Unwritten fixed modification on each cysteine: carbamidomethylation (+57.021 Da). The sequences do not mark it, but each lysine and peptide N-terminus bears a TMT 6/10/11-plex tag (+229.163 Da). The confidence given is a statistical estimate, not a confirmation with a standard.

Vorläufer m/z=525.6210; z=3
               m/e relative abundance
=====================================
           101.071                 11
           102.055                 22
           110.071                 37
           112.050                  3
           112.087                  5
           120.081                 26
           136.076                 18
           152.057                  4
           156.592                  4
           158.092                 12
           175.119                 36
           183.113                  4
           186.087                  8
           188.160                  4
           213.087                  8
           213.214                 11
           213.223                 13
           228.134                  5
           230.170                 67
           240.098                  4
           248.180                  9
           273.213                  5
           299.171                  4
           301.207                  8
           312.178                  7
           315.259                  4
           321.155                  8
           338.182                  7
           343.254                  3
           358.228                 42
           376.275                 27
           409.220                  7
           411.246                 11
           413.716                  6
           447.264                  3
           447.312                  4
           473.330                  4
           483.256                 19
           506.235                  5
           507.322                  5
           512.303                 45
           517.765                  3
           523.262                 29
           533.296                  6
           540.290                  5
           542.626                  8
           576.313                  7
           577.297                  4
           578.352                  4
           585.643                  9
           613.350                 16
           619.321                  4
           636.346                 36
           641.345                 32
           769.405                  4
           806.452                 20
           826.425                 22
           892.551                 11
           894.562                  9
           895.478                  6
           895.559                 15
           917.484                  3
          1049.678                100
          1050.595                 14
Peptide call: AGPGEQGLLNAYR (99%)
PTMs: only the fixed ones
Elemental formula: C66[13C]4H112N19[15N]O21
Calculated mass: 1573.8415 Da
Precursor mass error: -0.2 ppm
Bond coverage: 11 of 12
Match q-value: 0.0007
Source protein: FERM domain-containing protein 8 (FRMD8, Q9BZ67)
Organism: Homo sapiens
Observed mass: 1573.841 Da
Residues whose order the peaks leave open: P3-G4
What each peak is:
m/z 175.119: y1
m/z 338.182: y2
m/z 409.220: y3
m/z 523.262: y4
m/z 636.346: y5
m/z 806.452: y7
m/z 301.207: b1
m/z 358.228: b2
m/z 512.303: b4
m/z 641.345: b5
m/z 769.405: b6
m/z 826.425: b7
m/z 158.092: y1-NH3
m/z 321.155: y2-NH3
m/z 506.235: y4-NH3
m/z 619.321: y5-NH3
m/z 917.484: y8-NH3
m/z 273.213: a1
m/z 613.350: a5
m/z 299.171: internal-QGL
m/z 101.071: imm. Q
m/z 102.055: imm. E
m/z 112.087: imm. R-NH3
m/z 136.076: imm. Y
m/z 230.170: intact tag

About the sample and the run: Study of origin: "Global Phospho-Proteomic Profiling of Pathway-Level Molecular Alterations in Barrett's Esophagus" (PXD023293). The biological material was derived from Homo sapiens. Experimental condition: material: esophageal biopsy; multiplexed: Barrett's esophagus, paired adjacent normal and non-Barrett's control biopsies. Cleaved with trypsin. Acquisition instrument: Q Exactive HF-X. Processing: isotope clusters collapsed and converted to charge 1; other peaks left as measured.